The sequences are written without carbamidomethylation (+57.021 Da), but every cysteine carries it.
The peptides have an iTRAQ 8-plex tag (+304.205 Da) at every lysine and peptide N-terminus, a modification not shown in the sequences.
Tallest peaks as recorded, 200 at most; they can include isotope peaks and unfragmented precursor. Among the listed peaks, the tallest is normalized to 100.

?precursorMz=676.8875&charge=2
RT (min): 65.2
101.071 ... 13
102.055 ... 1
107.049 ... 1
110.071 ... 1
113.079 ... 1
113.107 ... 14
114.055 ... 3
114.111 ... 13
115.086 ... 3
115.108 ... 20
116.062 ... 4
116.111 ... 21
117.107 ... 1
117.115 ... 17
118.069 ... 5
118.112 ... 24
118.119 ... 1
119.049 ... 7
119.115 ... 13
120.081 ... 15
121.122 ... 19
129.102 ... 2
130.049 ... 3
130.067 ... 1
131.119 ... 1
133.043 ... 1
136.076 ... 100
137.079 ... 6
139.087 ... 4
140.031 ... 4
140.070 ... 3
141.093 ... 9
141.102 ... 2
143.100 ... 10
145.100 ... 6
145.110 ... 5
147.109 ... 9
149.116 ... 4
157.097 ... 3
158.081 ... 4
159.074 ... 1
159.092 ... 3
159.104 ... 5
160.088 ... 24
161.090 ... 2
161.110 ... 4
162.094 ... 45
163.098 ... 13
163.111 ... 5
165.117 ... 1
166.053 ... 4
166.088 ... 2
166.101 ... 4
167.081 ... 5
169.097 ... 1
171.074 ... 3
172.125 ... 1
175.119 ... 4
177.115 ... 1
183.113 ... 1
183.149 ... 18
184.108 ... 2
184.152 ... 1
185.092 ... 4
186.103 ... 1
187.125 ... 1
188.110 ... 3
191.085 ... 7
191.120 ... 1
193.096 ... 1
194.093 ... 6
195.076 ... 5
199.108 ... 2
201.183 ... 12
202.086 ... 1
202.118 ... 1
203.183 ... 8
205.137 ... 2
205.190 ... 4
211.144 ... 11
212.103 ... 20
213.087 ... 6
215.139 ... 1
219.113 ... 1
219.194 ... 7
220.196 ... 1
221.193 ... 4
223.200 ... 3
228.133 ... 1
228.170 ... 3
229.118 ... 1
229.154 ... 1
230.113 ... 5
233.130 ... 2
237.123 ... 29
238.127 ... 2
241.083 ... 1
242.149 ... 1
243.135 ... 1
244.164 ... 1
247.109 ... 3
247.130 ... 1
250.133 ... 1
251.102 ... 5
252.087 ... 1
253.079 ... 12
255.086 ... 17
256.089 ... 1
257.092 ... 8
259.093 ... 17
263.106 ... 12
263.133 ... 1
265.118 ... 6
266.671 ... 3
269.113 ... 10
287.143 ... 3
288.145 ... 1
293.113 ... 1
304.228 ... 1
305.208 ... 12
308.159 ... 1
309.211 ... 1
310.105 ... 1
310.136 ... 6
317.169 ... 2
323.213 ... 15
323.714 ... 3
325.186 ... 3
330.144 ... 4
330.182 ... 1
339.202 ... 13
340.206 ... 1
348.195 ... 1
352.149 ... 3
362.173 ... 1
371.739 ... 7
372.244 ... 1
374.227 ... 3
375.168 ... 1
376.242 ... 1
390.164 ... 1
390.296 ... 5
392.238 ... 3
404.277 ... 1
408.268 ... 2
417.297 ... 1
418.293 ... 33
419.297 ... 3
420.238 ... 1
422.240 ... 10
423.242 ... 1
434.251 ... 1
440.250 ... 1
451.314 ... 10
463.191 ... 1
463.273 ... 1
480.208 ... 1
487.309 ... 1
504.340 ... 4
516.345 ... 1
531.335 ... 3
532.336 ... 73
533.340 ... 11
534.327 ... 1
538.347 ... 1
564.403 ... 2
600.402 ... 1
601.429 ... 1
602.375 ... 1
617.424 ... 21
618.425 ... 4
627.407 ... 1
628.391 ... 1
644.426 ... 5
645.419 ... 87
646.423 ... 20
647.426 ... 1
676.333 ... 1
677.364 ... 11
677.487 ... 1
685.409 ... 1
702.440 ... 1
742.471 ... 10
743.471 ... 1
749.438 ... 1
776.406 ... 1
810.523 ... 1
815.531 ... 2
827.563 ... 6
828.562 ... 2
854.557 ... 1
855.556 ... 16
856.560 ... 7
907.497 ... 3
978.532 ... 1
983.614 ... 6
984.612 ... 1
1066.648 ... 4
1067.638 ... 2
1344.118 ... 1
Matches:
1) INLPIQTYS | almost certain
Modifications: only the fixed ones
Mass error: -3.7 ppm
Share of listed intensity explained: 57%
Cleavages seen: 7 of 8
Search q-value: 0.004
Species: Homo sapiens
Neutral mass: 1351.760 Da
Stretches of unproven order: Y8-S9
Matched peaks: 269.113 y2; 418.293 b1; 532.336 b2; 645.419 b3; 742.471 b4; 855.556 b5; 983.614 b6; 251.102 y2-H2O; 352.149 y3-H2O; 480.208 y4-H2O; 627.407 b3-H2O; 628.391 b3-NH3; 1066.648 b7-H2O; 1067.638 b7-NH3; 390.296 a1; 504.340 a2; 617.424 a3; 827.563 a5; 183.149 int. LP-CO; 202.118 int. QT-CO; 211.144 int. LP; 212.103 int. QT-H2O; 228.133 int. NL; 230.113 int. QT; 237.123 int. TY-CO; 242.149 int. IQ; 247.109 int. TY-H2O; 265.118 int. TY; 325.186 int. NLP; 339.202 int. PIQ; 440.250 int. PIQT; 101.071 Imm-Q; 136.076 Imm-Y; 305.208 tag ion; 113.107 reporter; 114.111 reporter; 115.108 reporter; 116.111 reporter; 117.107 reporter; 117.115 reporter; 118.112 reporter; 118.119 reporter; 119.115 reporter; 121.122 reporter; 137.079 Imm-Y 13C; 184.152 int. LP-CO 13C; 238.127 int. TY-CO 13C; 340.206 int. PIQ 13C; 419.297 b1 13C; 533.340 b2 13C; 618.425 a3 13C; 646.423 b3 13C; 647.426 b3 13C2; 743.471 b4 13C; 828.562 a5 13C; 856.560 b5 13C; 984.612 b6 13C

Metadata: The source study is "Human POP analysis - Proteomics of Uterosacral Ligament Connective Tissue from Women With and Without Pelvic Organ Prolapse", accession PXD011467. Sampled organism(s): Homo sapiens. Recorded for this sample: material: uterosacral ligament connective tissue. The peptides result from digestion with trypsin. Which instrument? Q Exactive.